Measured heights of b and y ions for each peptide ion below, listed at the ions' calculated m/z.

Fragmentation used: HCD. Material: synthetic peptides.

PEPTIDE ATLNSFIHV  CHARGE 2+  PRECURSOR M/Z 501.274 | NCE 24
118.086 / 2 = y1
173.092 / 56 = b2
255.145 / 27 = y2
286.176 / 3 = b3
358.690 / 1 = y6²⁺
368.229 / 11 = y3
400.219 / 7 = b4
415.232 / 45 = y7²⁺
442.735 / 4 = b8²⁺
465.756 / 20 = y8²⁺
487.251 / 4 = b5
515.298 / 16 = y4
602.330 / 45 = y5
716.373 / 100 = y6
829.457 / 78 = y7
930.504 / 4 = y8

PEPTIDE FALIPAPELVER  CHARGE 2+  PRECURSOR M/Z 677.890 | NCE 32
175.119 / 3 = y1
219.113 / 30 = b2
332.197 / 35 = b3
371.708 / 4 = y6²⁺
455.753 / 4 = y8²⁺
516.314 / 3 = y4
742.409 / 7 = y6
813.446 / 2 = y7
910.499 / 100 = y8
1023.583 / 5 = y9
1136.667 / 2 = y10

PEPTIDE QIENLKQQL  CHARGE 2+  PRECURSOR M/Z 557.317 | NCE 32
132.102 / 37 = y1
242.150 / 96 = b2
260.160 / 33 = y2
371.193 / 53 = b3
388.219 / 27 = y3
427.740 / 8 = b7²⁺
491.769 / 37 = b8²⁺
516.314 / 96 = y4
598.320 / 12 = b5
629.398 / 37 = y5
726.414 / 37 = b6
743.441 / 45 = y6
854.473 / 47 = b7
872.484 / 100 = y7
985.568 / 12 = y8

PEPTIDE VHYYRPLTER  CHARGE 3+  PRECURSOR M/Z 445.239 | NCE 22
175.119 / 2 = y1
237.135 / 28 = b2
360.185 / 2 = b5²⁺
400.198 / 4 = b3
467.759 / 11 = y7²⁺
549.291 / 100 = y8²⁺
615.346 / 2 = y5
617.820 / 8 = y9²⁺

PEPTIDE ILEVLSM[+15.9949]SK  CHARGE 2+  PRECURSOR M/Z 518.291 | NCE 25
227.175 / 47 = b2
234.145 / 2 = y2
291.152 / 2 = y5²⁺
356.218 / 19 = b3
381.180 / 3 = y3
405.207 / 2 = y7²⁺
455.286 / 9 = b4
461.749 / 6 = y8²⁺
468.212 / 20 = y4
568.370 / 3 = b5
581.296 / 26 = y5
680.365 / 30 = y6
809.407 / 100 = y7
922.491 / 16 = y8

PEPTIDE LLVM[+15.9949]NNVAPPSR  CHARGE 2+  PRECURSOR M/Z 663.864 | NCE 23
175.119 / 7 = y1
227.175 / 18 = b2
326.244 / 6 = b3
359.204 / 7 = y3
456.257 / 100 = y4
473.279 / 5 = b4
501.245 / 6 = y9²⁺
527.294 / 31 = y5
550.779 / 12 = y10²⁺
587.322 / 3 = b5
626.362 / 8 = y6
701.365 / 5 = b6
740.405 / 5 = y7
800.433 / 7 = b7
854.448 / 22 = y8
871.471 / 18 = b8
1001.483 / 10 = y9
1100.552 / 5 = y10

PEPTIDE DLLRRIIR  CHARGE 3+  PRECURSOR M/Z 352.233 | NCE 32
175.119 / 100 = y1
229.118 / 17 = b2
279.198 / 33 = y4²⁺
288.203 / 39 = y2
327.706 / 33 = b5²⁺
401.287 / 56 = y3
413.790 / 17 = y6²⁺